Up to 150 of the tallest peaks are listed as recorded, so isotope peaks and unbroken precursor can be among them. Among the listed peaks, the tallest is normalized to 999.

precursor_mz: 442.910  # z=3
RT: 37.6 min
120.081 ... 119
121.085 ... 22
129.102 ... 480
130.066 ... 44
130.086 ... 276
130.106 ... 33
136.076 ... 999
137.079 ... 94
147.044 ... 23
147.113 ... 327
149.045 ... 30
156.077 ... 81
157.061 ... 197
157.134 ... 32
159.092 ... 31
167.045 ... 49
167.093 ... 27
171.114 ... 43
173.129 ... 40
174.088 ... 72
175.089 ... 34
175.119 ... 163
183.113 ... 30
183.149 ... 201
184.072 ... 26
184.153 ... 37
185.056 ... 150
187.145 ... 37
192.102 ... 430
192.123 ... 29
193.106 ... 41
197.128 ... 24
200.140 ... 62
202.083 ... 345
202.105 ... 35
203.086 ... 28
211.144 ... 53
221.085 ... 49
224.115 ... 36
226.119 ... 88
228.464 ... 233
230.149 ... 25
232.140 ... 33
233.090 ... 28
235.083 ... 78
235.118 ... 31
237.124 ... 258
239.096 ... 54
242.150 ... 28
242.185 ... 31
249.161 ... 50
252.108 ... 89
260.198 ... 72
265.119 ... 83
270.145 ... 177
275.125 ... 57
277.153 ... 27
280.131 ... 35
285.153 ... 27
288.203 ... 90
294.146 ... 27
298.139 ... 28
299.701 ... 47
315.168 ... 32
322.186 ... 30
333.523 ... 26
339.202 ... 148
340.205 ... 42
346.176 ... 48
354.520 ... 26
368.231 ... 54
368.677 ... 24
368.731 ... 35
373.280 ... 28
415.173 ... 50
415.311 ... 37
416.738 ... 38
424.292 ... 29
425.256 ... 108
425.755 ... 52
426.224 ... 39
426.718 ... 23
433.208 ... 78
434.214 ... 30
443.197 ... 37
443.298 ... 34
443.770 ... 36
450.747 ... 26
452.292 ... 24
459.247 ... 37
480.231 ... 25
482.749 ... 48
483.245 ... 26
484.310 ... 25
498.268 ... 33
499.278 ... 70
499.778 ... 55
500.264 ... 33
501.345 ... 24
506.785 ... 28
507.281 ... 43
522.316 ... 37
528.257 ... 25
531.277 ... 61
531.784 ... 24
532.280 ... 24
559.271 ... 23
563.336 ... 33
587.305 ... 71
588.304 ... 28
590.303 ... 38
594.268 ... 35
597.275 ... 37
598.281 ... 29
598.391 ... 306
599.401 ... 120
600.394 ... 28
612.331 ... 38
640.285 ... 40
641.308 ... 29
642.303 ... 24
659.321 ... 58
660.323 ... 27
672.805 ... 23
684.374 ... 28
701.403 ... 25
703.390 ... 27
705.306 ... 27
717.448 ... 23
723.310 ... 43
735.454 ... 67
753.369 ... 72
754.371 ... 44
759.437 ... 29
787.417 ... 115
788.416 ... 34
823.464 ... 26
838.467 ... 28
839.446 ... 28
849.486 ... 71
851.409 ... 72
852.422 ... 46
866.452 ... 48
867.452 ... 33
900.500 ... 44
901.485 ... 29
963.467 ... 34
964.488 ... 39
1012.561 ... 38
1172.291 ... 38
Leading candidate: SNLYNHPQLIK
Match probability: 99%
Could also be: none found
Intensity explained: 41% | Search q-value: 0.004 | Specificity: one end was not made by the enzyme | Stretches of unproven order: S1-N2
Fragment annotation:
y(1)	147.113
y(2)	260.198
y(3)	373.280
y(3) 2+	187.145
y(4)	501.345
y(5)	598.391
y(5) 2+	299.701
y(6)	735.454
y(6) 2+	368.231
y(7)	849.486
y(7) 2+	425.256
y(8)	1012.561
y(8) 2+	506.785
b(2)	202.083
b(3)	315.168
y(1)-H2O	129.102
y(1)-NH3	130.086
y(2)-H2O	242.185
y(4)-NH3	484.310
y(7)-NH3 2+	416.738
y(8)-NH3 2+	498.268
b(2)-H2O	184.072
b(2)-NH3	185.056
b(3)-NH3	298.139
a(2)	174.088
int PQL	339.202
int YNH	415.173
int LYNH	528.257
imm(Y)	136.076
y(1)-H2O iso1	130.106
imm(Y) iso1	137.079
b(2) iso1	203.086
int PQL iso1	340.205
y(6) 2+ iso1	368.731
y(7) 2+ iso1	425.755

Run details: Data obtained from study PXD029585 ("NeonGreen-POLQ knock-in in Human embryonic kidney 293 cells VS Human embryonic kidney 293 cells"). The sample under study is from Homo sapiens. Conditions of this sample: strain: HEK-293T; material: nuclear extract; extract: mNeonGreen-Trap immunoprecipitation. The digest was prepared with trypsin. Acquisition: HCD on Orbitrap Exploris 480.